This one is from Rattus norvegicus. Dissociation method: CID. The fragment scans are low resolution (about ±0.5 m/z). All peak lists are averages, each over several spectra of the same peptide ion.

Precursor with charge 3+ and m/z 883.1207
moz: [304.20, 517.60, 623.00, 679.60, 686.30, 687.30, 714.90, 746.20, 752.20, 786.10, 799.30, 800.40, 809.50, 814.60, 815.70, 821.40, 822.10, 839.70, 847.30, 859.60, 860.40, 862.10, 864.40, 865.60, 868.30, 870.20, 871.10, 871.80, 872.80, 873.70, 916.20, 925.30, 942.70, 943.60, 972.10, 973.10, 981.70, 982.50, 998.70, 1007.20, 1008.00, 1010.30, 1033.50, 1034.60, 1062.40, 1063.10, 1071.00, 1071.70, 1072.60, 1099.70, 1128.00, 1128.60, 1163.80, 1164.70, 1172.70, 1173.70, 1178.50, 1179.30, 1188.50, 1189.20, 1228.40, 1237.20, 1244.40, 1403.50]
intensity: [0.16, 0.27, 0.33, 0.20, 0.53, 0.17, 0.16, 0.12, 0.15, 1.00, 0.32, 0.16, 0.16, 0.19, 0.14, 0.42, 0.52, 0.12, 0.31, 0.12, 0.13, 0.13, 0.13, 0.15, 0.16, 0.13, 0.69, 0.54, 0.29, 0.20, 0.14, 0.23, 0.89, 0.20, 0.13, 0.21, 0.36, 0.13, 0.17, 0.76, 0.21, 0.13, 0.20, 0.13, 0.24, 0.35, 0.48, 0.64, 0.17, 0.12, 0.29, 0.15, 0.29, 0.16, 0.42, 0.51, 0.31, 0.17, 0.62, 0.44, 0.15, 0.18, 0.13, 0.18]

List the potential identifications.
EYTIQEIEAGRLPNPHLGPVEER
Reliability: firm

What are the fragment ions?
y2 304.20
y11++ 623.00
y12++ 679.60
y6 686.30
y6 iso1 687.30
y20+++ 752.20
y14++ 786.10
y7 799.30
y7 iso1 800.40
y15++ 821.40
b7-NH3 860.40
b16-H2O++ 916.20
b16++ 925.30
y17++ 942.70
b17++ 981.70
y18++ 1007.20
b18++ 1010.30
y9 1033.50
y9 iso1 1034.60
y19++ 1071.00
y20++ 1128.00
b21-H2O++ 1163.80
b21++ 1172.70
y21++ 1178.50
b22++ 1237.20

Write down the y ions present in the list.
y2, y6, y7, y9, y11, y12, y14, y15, y17, y18, y19, y20 and y21.

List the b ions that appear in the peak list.
b16, b17, b18, b21 and b22.